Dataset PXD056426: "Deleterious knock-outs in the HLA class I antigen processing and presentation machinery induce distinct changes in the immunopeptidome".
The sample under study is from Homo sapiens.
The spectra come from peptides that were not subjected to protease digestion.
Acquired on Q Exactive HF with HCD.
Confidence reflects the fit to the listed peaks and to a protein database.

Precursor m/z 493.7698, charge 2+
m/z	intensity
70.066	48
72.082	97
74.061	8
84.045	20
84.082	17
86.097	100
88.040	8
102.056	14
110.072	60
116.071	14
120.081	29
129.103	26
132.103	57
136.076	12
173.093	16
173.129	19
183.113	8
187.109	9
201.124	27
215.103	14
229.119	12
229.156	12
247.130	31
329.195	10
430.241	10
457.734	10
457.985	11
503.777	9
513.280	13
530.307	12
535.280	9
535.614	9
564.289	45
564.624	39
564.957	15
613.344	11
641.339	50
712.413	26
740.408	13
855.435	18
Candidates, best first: {"RELGGQVDL": "strong, 95%"}
PTMs: none
Chemical formula: C41H71N13O15
Calculated monoisotopic mass: 985.5193 Da
Error: +5.9 ppm
Share of listed intensity explained: 51%
Bonds covered: 4 of 8
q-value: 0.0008
Protein match: RING finger protein 215 (RNF215, Q9Y6U7)
Protein positions: 283-291
Species: Homo sapiens
Fragment assignments: V immonium = 72.082 | E-H2O immonium = 84.045 | L/I immonium = 86.097 | D immonium = 88.040 | E immonium = 102.056 | y1 = 132.103 | VD-CO internal = 187.109 | VD internal = 215.103 | y2-H2O = 229.119 | y2 = 247.130 | b5 = 513.280 | a6 = 613.344 | b6 = 641.339 | a7 = 712.413 | b7 = 740.408 | b8 = 855.435